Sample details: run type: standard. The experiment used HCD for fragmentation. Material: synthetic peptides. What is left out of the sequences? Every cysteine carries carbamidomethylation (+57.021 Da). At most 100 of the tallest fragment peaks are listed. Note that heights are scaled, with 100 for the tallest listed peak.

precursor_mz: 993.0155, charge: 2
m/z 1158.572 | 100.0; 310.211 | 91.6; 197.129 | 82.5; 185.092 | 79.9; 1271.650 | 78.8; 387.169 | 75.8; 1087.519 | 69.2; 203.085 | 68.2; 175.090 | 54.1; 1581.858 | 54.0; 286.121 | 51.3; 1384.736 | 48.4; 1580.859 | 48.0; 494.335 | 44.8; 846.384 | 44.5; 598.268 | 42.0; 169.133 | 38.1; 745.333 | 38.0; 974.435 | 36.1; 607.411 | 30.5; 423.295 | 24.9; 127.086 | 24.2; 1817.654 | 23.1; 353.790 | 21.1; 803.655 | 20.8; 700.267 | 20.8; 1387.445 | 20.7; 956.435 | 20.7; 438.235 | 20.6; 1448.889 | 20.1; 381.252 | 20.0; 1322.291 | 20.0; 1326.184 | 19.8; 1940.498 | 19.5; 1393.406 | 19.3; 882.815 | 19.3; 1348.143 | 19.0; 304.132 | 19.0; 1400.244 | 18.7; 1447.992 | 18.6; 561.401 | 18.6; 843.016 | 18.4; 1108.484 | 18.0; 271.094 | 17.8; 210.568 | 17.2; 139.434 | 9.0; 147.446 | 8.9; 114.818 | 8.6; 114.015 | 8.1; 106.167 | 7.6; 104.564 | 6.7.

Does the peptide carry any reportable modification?
No modifications to list.

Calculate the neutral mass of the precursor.
1984.016 Da, where the mass equals 2 times (m/z − 1.00728).

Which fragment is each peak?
{"438.235": "y3", "598.268": "y4", "745.333": "y5", "846.384": "y6", "974.435": "y7", "1087.519": "y8", "1158.572": "y9", "1271.650": "y10", "1384.736": "y11", "1580.859": "y13", "203.085": "b2", "304.132": "b3", "956.435": "y7-H2O", "286.121": "b3-H2O", "387.169": "b4-H2O", "175.090": "a2", "169.133": "PV-CO internal", "197.129": "PV internal", "310.211": "PVI internal", "423.295": "PVII internal", "494.335": "PVIIA internal", "1581.858": "y13 13C"}

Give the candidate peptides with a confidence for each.
AMTTPVIIAIQTFCYQK
Certainty: 99%
Competing matches: n/a

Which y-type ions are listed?
y3, y4, y5, y6, y7, y8, y9, y10, y11 and y13.

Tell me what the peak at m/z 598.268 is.
The signal at m/z 598.268 is annotated y4: the last 4 residues (CYQK), charge 1+.